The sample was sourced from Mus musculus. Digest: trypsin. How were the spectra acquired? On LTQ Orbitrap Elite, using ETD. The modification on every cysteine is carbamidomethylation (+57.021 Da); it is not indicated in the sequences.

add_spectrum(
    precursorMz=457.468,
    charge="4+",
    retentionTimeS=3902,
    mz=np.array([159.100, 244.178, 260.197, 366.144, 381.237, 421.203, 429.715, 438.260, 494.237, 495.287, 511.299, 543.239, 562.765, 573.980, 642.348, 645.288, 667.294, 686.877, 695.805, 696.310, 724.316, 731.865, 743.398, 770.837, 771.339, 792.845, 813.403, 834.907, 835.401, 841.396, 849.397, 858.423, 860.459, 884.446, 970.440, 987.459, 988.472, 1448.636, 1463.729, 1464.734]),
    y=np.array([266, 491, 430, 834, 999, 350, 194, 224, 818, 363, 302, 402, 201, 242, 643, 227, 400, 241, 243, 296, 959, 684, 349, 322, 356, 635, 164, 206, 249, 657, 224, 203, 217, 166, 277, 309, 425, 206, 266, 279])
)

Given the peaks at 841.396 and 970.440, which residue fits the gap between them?
The interval measures 129.044 and matches glutamate (E), residue mass 129.043.

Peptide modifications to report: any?
Modifications to report: none.

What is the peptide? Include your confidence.
TCSQPLHEDTFGGHLK (prob. 99%)

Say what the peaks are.
z3 at 381.237, c13++ at 724.316, c3 at 366.144, z9++ at 494.237, z13++ at 731.865, c7 at 841.396, z6 at 642.348, c14++ at 792.845, z2 at 244.178, y2 at 260.197, z9+H at 988.472, c9++ at 543.239, c11++ at 667.294, c7++ at 421.203, z7 at 743.398, z9 at 987.459, y5 at 511.299, c12++ M+1 at 696.310, z13+H M+1 at 1464.734, c8 at 970.440, z13+H at 1463.729, c12++ at 695.805, z4 at 438.260, c15++ at 849.397, z8 at 858.423, z10++ at 562.765, z8++ at 429.715

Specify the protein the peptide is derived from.
Protein unc-79 homolog (Unc79, Q0KK59), residues 2308 to 2323.

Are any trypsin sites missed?
No site was missed.

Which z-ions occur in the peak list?
z2, z3, z4, z6, z7, z8, z9, z10 and z13.